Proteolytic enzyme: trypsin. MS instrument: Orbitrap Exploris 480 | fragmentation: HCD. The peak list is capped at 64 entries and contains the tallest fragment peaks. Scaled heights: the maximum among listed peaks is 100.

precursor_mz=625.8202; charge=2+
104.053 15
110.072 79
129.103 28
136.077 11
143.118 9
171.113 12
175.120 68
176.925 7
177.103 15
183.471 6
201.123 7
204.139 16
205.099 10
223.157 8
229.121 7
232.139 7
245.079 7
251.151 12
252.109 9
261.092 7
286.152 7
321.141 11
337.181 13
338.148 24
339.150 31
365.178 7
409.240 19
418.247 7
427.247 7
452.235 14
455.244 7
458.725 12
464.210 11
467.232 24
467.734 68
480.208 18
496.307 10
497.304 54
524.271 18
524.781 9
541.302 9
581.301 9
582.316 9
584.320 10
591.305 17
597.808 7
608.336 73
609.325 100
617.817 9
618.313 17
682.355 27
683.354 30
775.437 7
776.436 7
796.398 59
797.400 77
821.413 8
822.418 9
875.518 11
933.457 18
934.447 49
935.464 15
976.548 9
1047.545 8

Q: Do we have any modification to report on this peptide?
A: No, none to report.

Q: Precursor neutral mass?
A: The calculation (m/z − 1.00728) × 2 returns 1249.626 Da.

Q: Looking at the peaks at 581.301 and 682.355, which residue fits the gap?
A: A difference of 101.054 is observed; it matches threonine (T), residue mass 101.048.

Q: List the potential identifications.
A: GFLHNTYTAAR
Probability: 99%

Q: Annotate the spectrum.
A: 110.072: immonium H, 136.077: immonium Y, 175.120: y1, 177.103: a2, 205.099: b2, 418.247: y4, 427.247: a4, 455.244: b4, 458.725: b8-H2O 2+, 467.232: y8 2+, 480.208: internal NTYT, 581.301: y5, 682.355: y6, 796.398: y7, 933.457: y8, 934.447: b8

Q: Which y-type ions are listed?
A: y1, y4, y5, y6, y7 and y8.